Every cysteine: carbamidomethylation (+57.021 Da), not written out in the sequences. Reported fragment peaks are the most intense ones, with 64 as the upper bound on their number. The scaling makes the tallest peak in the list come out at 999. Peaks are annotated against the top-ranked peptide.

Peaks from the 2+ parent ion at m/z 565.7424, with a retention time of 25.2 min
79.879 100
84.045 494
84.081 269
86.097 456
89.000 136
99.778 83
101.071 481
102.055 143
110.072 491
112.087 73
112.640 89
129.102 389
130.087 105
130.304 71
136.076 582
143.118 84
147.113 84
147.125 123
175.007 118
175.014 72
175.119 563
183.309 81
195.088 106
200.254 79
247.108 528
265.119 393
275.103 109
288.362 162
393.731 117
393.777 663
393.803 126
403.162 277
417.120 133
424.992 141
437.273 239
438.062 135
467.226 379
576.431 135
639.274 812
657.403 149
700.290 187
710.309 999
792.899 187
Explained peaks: 175.119 [y1 +R], 467.226 [y3 +YE], 639.274 [y5 +GD], 710.309 [y6 +A], 275.103 [b2-H2O], 403.162 [b3-H2O], 102.055 [a1], 265.119 [a2], 84.045 [E-H2O immonium], 101.071 [Q immonium], 112.087 [R-NH3 immonium], 136.076 [Y immonium]
Interpretation: EYQAGDYER
Est. probability: 98%
PTMs: none
Monoisotopic mass: 1129.4676 Da
Error: +2.3 ppm
Explained intensity: 48%
Cleavages seen: 4 of 8
Species: Schistosoma mansoni
Measured neutral mass: 1129.470 Da
Order taken from the database: E1-Q3, G5-D6, Y7-E8

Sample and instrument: Material from Schistosoma mansoni was analysed. Recorded for this sample: material: esophageal fragment; time: adult, 45 days after mouse infection. The digesting enzyme was trypsin.